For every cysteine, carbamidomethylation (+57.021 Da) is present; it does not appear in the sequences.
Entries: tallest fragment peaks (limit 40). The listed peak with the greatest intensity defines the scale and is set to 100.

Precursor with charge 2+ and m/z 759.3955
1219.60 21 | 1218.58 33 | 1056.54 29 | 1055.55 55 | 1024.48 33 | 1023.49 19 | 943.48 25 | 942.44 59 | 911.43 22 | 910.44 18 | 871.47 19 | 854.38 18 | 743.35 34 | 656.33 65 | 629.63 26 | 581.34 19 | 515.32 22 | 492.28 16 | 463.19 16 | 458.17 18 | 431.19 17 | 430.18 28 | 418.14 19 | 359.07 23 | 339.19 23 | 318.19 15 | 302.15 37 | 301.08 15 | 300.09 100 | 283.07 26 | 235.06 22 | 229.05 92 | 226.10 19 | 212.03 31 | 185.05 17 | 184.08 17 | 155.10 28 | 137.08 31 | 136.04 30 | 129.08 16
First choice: NNAYLAQSPQLYK(+8.01)
How sure: 99%
Molecular formula: C62[13C]6H104N16[15N]2O21 | Monoisotopic mass: 1516.7765 Da | Precursor error: -0.1 ppm | Backbone bonds with an ion: 10 of 12 | Protein match: Aspartate--tRNA ligase, cytoplasmic (DARS1, P14868) | Organism: Homo sapiens | Order taken from the database: P9-Q10
Ions assigned: 155.10 [y1], 318.19 [y2], 431.19 [y3], 656.33 [y5], 743.35 [y6], 871.47 [y7], 942.44 [y8], 1055.55 [y9], 1218.58 [y10], 229.05 [b2], 300.09 [b3], 463.19 [b4], 137.08 [y1-H2O], 854.38 [y7-NH3], 212.03 [b2-NH3], 283.07 [b3-NH3], 136.04 [imm(Y)], 943.48 [y8 iso1], 1056.54 [y9 iso1], 1219.60 [y10 iso1]

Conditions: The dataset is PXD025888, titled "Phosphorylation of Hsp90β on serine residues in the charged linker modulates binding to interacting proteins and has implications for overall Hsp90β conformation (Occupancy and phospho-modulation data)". The sample is from Homo sapiens. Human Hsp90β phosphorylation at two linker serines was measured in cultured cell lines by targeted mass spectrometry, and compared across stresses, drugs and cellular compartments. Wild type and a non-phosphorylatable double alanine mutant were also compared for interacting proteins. Which instrument? Orbitrap Fusion. Expect fragment mass errors of up to 0.5 m/z.